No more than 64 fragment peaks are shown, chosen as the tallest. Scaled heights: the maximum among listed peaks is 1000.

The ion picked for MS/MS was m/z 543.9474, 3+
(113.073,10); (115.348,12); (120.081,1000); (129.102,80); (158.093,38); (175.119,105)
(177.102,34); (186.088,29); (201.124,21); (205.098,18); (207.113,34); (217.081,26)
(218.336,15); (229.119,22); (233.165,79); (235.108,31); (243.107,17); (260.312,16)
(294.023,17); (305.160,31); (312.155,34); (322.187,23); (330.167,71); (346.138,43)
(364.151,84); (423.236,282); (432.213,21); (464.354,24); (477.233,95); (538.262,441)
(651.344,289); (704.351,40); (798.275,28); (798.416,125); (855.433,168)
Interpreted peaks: F immonium = 120.081; y1-NH3 = 158.093; y1 = 175.119; GF-CO internal = 177.102; NA internal = 186.088; ID-CO internal = 201.124; GF internal = 205.098; a2 = 207.113; SE internal = 217.081; ID internal = 229.119; b2 = 235.108; NAG internal = 243.107; y2-NH3 = 305.160; SEL-H2O internal = 312.155; y2 = 322.187; SEL internal = 330.167; b3-H2O = 346.138; b3 = 364.151; y3 = 423.236; b4 = 477.233; y4 = 538.262; y5 = 651.344; y6 = 798.416; y7 = 855.433
Likeliest peptide: FSELLNAGFIDTFR (confident)
Modified residues: none
Formula: C76H112N18O22
Theoretical neutral mass: 1628.8199 Da
Error: +0.3 ppm
Intensity explained: 90%
Bonds covered: 10 of 13
Neutral mass: 1628.820 Da
Residues whose order the peaks leave open: F1-S2, L5-A7

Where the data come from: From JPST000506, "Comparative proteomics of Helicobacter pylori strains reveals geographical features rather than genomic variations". The sample: organism: Helicobacter pylori. Protease: trypsin.